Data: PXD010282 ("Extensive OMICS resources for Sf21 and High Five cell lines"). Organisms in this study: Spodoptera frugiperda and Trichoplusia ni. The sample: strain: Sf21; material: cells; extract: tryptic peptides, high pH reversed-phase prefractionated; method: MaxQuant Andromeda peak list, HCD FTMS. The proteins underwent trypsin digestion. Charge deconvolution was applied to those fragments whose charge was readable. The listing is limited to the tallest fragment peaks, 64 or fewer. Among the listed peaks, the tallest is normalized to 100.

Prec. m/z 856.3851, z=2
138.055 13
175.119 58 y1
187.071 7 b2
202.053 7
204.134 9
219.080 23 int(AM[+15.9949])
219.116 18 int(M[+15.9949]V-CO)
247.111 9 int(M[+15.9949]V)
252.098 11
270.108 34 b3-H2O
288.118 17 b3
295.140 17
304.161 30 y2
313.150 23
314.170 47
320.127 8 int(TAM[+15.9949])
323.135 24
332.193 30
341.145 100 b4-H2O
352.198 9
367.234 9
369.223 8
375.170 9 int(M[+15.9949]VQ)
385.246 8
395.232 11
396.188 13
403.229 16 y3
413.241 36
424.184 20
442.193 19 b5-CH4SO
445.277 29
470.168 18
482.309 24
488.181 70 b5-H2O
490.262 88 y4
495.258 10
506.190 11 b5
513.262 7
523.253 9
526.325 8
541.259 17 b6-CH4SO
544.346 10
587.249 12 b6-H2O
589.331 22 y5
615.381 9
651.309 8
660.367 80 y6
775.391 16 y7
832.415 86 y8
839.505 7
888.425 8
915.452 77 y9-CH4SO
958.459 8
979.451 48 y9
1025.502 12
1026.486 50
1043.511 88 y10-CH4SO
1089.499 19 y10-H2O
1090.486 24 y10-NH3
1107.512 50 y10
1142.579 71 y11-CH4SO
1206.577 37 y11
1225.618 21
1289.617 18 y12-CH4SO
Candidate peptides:
1) EGTAM[+15.9949]VQM[+15.9949]GDAVSVER (very high)
PTMs: oxidation on M5 and oxidation on M8; Precursor error: +0.2 ppm